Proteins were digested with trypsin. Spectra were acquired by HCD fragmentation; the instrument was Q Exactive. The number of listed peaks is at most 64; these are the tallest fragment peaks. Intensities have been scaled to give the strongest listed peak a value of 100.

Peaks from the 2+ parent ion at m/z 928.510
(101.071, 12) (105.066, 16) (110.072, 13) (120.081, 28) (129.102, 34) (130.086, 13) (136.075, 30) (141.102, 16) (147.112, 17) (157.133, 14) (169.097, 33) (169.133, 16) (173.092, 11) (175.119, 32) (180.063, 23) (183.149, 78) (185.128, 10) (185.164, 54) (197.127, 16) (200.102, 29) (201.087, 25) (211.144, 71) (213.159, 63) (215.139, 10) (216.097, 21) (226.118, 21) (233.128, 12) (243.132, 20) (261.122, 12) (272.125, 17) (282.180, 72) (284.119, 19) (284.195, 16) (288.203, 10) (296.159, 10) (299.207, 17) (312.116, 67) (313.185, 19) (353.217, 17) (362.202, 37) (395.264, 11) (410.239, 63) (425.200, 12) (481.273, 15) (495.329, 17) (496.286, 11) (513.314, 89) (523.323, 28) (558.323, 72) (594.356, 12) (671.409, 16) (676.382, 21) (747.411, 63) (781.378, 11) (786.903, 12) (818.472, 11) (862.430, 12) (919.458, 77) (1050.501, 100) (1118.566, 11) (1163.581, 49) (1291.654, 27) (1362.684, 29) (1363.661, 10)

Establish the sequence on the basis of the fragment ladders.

The precursor has m/z 928.510 and charge 2+, which gives a neutral mass of 1855.005 Da.

y series, C-terminal end first, starting from the mass of water plus a proton (19.018):
y1 175.119: +156.101 = R
y2 288.203: +113.084 = L/I
y4 513.314: +225.111 = tentatively P + Q, order unknown
y5 676.382: +163.068 = Y
y6 747.411: +71.029 = A
y7 862.430: +115.019 = D
y8 919.458: +57.028 = G
y9 1050.501: +131.043 = M
y10 1163.581: +113.080 = L/I
y11 1291.654: +128.073 = Q
y12 1362.684: +71.030 = A
Mass difference, last y ion to MH+: 493.33 = a gap (residues unknown)

Start at 1.007 (a proton) and follow the b series from the N-terminus:
b2 213.159: +212.152 = tentatively L/I + V, order unknown
b3 284.195: +71.036 = A

Given the precursor mass, the b ion at 284.195 and the y ion at 1362.684 break bonds that are 210.14 apart: tentatively L/I + P, order unknown

Reading, N- to C-terminus: [212.152 Da]A[210.14 Da]AQLMGDAY[225.111 Da]LR (unresolved stretches are given as masses). Any L could be I.

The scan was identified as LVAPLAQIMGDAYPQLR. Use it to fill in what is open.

LV weighs 212.152, for the gap of 212.152.
PL weighs 210.137, for the gap of 210.14.
PQ weighs 225.111, for the gap of 225.111.
The whole peptide comes to 1855.003 Da, against 1855.005 measured.

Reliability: 0.99
Peak identities: y1 (175.119); y2 (288.203); y4 (513.314); y5 (676.382); y6 (747.411); y7 (862.430); y8 (919.458); y9 (1050.501); y10 (1163.581); y11 (1291.654); y12 (1362.684); y14(2+) (786.903); b2 (213.159); b3 (284.195); y4-NH3 (496.286); a2 (185.164); APL internal (282.180); LAQ internal (313.185); APLA internal (353.217); PLAQ internal (410.239); PLAQI internal (523.323); immonium Q (101.071); immonium Y (136.075)